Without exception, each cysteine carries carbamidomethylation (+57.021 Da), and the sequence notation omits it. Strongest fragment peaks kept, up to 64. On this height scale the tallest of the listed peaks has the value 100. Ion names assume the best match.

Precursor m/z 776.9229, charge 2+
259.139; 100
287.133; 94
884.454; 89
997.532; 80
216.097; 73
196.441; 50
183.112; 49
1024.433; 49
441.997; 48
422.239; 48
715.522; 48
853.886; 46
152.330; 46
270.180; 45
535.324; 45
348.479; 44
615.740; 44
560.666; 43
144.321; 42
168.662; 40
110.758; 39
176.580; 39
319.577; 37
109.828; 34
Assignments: 216.097 -> b(3); 259.139 -> a(4); 270.180 -> VGL internal; 287.133 -> b(4); 422.239 -> y(3); 535.324 -> y(4); 884.454 -> y(7); 997.532 -> y(8)
Potential peptides:
  ASGAVGLLAYDLFQK (fairly high, 90%)
Mods: none; Elemental formula: C72H113N17O21; Monoisotopic mass: 1551.8297 Da; Precursor error: +1.0 ppm; Matched intensity: 45%; Backbone bonds with an ion: 6 of 14; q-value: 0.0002; Protein's organism: Sparus aurata; Measured neutral mass: 1551.831 Da; Order not fixed by the main ion series: A1-G3, V5-L7, A9-D11, F13-K15

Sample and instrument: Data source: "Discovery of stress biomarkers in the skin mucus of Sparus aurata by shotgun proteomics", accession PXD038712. The biological source of the sample is Sparus aurata. The sample: material: skin mucus; treatment: hypoxia. The proteins were cleaved with trypsin. Instrument | Q Exactive.